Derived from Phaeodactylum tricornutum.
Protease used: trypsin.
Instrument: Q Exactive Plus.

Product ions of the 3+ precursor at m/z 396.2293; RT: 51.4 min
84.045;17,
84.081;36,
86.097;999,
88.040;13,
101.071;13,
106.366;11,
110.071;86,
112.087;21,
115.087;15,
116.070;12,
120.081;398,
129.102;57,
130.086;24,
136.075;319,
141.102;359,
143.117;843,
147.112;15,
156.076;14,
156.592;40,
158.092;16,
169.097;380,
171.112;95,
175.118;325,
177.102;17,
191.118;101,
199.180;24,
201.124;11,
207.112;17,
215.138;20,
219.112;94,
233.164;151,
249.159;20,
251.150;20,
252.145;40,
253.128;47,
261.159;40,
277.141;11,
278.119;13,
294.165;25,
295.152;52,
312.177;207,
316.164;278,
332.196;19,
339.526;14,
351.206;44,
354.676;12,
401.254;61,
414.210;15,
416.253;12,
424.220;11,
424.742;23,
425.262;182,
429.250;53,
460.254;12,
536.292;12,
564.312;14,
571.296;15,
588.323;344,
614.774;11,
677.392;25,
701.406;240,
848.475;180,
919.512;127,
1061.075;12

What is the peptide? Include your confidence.
GLPAFIYLHR
ID confidence: 0.99

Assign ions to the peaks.
imm(L/I) (86.097) | imm(H) (110.071) | imm(R-NH3) (112.087) | imm(F) (120.081) | imm(Y) (136.075) | int(PA-CO) (141.102) | a2 (143.117) | y2^2+ (156.592) | y1-NH3 (158.092) | int(PA) (169.097) | b2 (171.112) | y1 (175.118) | int(AF-CO) (191.118) | int(AF) (219.112) | int(FI-CO) (233.164) | int(LH) (251.150) | int(FI) (261.159) | y2-H2O (294.165) | y2-NH3 (295.152) | y2 (312.177) | int(PAF) (316.164) | int(AFI) (332.196) | y8^3+ (339.526) | y5^2+ (351.206) | int(YLH) (414.210) | int(FIY) (424.220) | y6^2+ (424.742) | y3 (425.262) | int(LPAF) (429.250) | y4-NH3 (571.296) | y4 (588.323) | y5 (701.406) | y6 (848.475) | y7 (919.512)